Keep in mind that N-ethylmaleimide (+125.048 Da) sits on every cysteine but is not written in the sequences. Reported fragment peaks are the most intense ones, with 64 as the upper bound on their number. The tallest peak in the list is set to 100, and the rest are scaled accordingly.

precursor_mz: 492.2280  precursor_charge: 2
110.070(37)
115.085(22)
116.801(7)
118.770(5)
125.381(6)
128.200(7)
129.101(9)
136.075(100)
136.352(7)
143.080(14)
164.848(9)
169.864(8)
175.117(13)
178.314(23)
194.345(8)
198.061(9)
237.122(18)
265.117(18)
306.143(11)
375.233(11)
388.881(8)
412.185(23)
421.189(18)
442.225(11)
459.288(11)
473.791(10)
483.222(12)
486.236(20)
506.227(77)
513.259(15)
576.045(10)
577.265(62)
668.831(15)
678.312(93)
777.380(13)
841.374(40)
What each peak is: 506.227 y4; 577.265 y5 +A; 678.312 y6 +T; 841.374 y7 +Y; 421.189 y7++; 143.080 b2 +AA; 306.143 b3 +Y; 129.101 y1-H2O; 442.225 y4-CH4SO; 777.380 y7-CH4SO; 412.185 y7-H2O++; 115.085 a2; 483.222 parent-H2O++; 237.122 YT-CO internal; 265.117 YT internal; 136.075 imm. Y
Possible identities:
1) AAYTAPM[Oxidation]DK	confident, 98%
PTMs: oxidation on M7 | Elemental formula: C42H66N10O15S | Theoretical neutral mass: 982.4430 Da | Precursor mass error: -1.6 ppm | Bonds covered: 4 of 8 | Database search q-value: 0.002 | Neutral mass: 982.441 Da

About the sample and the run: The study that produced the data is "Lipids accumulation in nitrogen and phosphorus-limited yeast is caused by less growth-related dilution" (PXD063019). Organisms in this study: Yarrowia lipolytica and Rhodotorula toruloides. Experimental condition: strain: IFO0880; material: cells; method: label-free data-dependent acquisition, Orbitrap Fusion Lumos. The digest was prepared with trypsin. The data were collected using HCD fragmentation.